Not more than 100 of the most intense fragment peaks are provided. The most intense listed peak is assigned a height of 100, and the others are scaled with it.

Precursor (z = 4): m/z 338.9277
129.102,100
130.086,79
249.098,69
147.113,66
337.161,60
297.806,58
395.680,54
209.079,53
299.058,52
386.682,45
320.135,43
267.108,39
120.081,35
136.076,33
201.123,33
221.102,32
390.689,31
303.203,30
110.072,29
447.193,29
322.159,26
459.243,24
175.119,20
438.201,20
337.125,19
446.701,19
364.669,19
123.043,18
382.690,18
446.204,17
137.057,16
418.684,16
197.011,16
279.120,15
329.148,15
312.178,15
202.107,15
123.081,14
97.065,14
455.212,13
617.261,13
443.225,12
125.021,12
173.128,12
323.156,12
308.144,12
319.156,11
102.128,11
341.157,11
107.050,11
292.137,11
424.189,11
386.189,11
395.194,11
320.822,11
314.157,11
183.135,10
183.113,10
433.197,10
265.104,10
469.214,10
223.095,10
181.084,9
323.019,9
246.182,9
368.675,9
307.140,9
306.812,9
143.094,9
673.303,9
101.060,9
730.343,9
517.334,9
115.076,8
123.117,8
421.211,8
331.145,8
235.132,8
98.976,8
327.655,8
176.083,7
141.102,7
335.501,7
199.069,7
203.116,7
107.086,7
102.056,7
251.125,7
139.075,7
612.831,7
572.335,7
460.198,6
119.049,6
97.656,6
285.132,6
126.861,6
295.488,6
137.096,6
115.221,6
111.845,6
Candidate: no confident match
Neutral mass: 1351.682 Da

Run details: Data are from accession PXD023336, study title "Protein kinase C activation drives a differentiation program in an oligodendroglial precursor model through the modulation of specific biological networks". The sample under study is from Homo sapiens. Recorded for this sample: strain: MO3.13 oligodendroglial cell line; material: cells; treatment: untreated control; medium: DMEM high glucose with 10% FBS. Proteolytic enzyme: trypsin. The instrument in this experiment was Q Exactive; ions were fragmented by HCD.